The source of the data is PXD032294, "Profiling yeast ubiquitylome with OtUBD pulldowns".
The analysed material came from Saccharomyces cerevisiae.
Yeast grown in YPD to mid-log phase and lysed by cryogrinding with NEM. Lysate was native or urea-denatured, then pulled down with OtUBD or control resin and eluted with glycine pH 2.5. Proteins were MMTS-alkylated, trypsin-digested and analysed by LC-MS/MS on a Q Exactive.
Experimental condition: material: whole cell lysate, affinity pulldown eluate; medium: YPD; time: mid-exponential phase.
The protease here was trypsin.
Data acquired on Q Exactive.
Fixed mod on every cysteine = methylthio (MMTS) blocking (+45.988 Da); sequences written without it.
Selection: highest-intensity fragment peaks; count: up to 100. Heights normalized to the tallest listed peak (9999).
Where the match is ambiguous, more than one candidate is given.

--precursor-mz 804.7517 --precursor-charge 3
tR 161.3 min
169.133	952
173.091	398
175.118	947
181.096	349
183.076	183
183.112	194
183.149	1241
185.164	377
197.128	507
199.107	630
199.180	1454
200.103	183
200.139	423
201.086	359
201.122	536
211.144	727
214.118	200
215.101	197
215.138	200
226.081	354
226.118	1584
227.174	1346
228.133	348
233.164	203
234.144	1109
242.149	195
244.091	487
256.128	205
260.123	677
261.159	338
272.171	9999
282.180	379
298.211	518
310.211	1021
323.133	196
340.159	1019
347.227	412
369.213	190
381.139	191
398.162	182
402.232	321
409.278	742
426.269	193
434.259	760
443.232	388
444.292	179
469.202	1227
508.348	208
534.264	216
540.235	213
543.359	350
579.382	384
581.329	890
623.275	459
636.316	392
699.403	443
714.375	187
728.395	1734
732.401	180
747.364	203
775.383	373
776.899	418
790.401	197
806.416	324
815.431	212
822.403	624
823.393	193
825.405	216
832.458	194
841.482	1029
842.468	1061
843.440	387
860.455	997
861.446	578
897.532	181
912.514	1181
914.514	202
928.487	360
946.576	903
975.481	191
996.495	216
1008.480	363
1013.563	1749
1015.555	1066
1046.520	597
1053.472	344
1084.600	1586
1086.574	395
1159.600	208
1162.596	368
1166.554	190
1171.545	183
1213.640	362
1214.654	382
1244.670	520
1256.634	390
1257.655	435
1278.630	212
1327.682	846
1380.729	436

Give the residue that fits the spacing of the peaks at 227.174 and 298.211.
The gap amounts to 71.037; the matching residue is alanine (A) at residue mass 71.037.

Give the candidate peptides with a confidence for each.
1. LLAQGETFPQNEATALFFSISK, 99%

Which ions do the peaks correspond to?
199.180 = a2, 227.174 = b2, 234.144 = y2, 298.211 = b3, 340.159 = int PQN, 347.227 = y3, 426.269 = b4, 434.259 = y4, 469.202 = int PQNE, 540.235 = int PQNEA, 581.329 = y5, 728.395 = y6, 776.899 = y14²⁺, 832.458 = a8, 841.482 = y7, 860.455 = b8, 912.514 = y8, 1013.563 = y9, 1084.600 = y10, 1213.640 = y11, 1327.682 = y12

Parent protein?
Coatomer subunit gamma (SEC21, P32074), residues 51 to 72.

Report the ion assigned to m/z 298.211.
That peak, m/z 298.211, is b3: the first 3 residues (LLA), charge 1+.